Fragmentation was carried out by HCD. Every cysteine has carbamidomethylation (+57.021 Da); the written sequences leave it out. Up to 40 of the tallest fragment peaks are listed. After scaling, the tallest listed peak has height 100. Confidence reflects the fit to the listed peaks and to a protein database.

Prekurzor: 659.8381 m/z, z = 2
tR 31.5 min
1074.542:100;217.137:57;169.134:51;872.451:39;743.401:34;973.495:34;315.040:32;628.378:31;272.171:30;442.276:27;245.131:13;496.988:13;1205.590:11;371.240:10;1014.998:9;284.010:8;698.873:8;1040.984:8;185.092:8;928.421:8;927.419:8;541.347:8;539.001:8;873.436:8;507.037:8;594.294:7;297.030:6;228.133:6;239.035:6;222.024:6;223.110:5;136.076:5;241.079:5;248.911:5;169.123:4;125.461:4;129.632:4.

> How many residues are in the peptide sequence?
12 residues in total.

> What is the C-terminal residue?
R, that is, arginine.

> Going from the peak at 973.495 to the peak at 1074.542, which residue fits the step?
The interval measures 101.047 and matches threonine (T), residue mass 101.048.

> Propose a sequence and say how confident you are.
{"LMTTEDSVAVPR": "near certain"}

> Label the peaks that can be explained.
{"272.171": "y2", "371.240": "y3", "442.276": "y4", "541.347": "y5", "628.378": "y6", "743.401": "y7", "872.451": "y8", "973.495": "y9", "1074.542": "y10", "1205.590": "y11", "245.131": "b2", "594.294": "y11-H2O^2+", "217.137": "a2"}